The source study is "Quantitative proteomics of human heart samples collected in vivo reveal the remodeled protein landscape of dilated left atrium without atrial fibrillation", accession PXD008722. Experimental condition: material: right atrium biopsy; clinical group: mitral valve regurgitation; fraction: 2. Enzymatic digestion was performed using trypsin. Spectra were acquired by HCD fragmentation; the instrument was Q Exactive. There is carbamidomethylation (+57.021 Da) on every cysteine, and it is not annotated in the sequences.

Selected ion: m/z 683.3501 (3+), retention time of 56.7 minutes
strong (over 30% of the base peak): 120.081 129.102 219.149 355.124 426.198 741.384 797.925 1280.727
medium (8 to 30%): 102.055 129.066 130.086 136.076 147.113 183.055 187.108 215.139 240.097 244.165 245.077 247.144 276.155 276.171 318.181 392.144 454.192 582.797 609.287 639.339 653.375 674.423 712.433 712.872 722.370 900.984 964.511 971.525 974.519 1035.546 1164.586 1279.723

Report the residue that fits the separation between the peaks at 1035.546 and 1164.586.
The match is glutamate (E): gap 129.040, residue mass 129.043.

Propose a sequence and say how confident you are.
(pyro)-QQDVLGFLEANKIGFEEK (99%)

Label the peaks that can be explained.
102.055 E immonium | 120.081 F immonium | 129.102 y1-H2O | 130.086 y1-NH3 | 147.113 y1 | 240.097 b2 | 276.155 y2 | 318.181 LGF internal | 355.124 b3 | 426.198 a4 | 454.192 b4 | 582.797 y10²⁺ | 609.287 y5 | 639.339 y11²⁺ | 712.872 y12²⁺ | 722.370 y6 | 741.384 y13²⁺ | 797.925 y14²⁺ | 964.511 y8 | 1035.546 y9 | 1164.586 y10

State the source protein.
Adapter SH3BGRL (SH3BGRL, O75368), residues 20 to 37.

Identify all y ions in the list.
y1, y2, y5, y6, y8, y9, y10, y11, y12, y13 and y14.

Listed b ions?
b2, b3 and b4.

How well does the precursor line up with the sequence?
Taking 683.3494 as the calculated m/z, the error equals +1.1 ppm.